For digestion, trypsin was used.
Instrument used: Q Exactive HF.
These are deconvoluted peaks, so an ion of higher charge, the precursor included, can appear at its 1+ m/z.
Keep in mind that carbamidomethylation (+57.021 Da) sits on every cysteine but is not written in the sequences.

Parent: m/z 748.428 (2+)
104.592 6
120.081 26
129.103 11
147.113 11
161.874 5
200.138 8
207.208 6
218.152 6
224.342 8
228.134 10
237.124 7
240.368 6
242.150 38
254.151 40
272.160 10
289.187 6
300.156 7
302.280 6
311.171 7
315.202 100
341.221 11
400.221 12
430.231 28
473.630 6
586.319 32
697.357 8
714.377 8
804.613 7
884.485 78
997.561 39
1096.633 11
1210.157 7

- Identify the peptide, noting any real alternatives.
  ASIQVLGLQGVDPAK 99%

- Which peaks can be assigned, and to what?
  129.103 is y1-H2O, 147.113 is y1, 200.138 is y2-H2O, 218.152 is y2, 228.134 is int QV, 242.150 is int IQ, 254.151 is b3-H2O, 272.160 is b3, 315.202 is y3, 341.221 is int IQV, 400.221 is b4, 430.231 is y4, 586.319 is y6, 697.357 is y7-NH3, 714.377 is y7, 884.485 is y9, 997.561 is y10, 1096.633 is y11

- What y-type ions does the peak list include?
  y1, y2, y3, y4, y6, y7, y9, y10 and y11.

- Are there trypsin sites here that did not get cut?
  No missed cleavages.

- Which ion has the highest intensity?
  The peak at m/z 315.202 comes from y3, that is, the last 3 residues (PAK), charge 1+.